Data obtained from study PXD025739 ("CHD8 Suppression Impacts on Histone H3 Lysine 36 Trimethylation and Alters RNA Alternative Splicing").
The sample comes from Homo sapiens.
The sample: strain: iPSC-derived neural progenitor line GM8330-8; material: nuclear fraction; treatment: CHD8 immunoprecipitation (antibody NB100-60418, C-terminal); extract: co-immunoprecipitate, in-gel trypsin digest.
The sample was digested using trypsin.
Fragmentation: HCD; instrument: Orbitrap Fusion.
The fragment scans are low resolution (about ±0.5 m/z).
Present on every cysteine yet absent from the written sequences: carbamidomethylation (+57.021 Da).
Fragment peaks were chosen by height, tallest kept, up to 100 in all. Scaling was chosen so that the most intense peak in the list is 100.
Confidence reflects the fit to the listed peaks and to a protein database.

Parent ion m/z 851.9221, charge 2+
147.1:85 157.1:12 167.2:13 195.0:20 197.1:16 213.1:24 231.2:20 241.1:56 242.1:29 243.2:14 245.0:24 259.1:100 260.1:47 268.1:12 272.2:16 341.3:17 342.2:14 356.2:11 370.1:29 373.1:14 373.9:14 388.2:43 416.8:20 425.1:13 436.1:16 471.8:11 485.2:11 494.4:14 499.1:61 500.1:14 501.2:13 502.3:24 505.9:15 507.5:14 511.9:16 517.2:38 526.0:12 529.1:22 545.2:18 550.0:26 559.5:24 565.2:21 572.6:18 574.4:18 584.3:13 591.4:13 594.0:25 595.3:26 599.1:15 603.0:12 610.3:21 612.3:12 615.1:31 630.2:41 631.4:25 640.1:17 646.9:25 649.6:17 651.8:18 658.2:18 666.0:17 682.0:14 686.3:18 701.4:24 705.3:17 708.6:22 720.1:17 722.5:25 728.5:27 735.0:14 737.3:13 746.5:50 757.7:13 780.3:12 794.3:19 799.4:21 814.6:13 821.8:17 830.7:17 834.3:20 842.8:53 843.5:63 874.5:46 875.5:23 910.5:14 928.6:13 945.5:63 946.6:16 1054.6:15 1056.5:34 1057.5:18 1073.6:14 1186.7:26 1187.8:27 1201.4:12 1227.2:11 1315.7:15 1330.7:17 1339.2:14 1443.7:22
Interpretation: Q(deam)EEELQAKDEELLK, probability 0.99
Theoretical neutral mass: 1701.8309 Da
Mass error: -0.7 ppm
Explained intensity: 42%
Bond coverage: 12 of 13
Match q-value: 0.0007
Source protein: Myosin-10 (MYH10, P35580)
Residues whose order the peaks leave open: Q1-E2
Matched peaks:
mz,ion
147.1,y1
231.2,a2
241.1,b2-H2O
259.1,b2
370.1,b3-H2O
388.2,b3
499.1,b4-H2O
502.3,y4
517.2,b4
594.0,y10^2
612.3,b5-H2O
630.2,b5
631.4,y5
746.5,y6
842.8,parent-H2O^2
874.5,y7
875.5,y7 iso1
945.5,y8
946.6,y8 iso1
1056.5,y9-NH3
1057.5,y9-NH3 iso1
1073.6,y9
1186.7,y10
1315.7,y11
1330.7,b11
1443.7,b12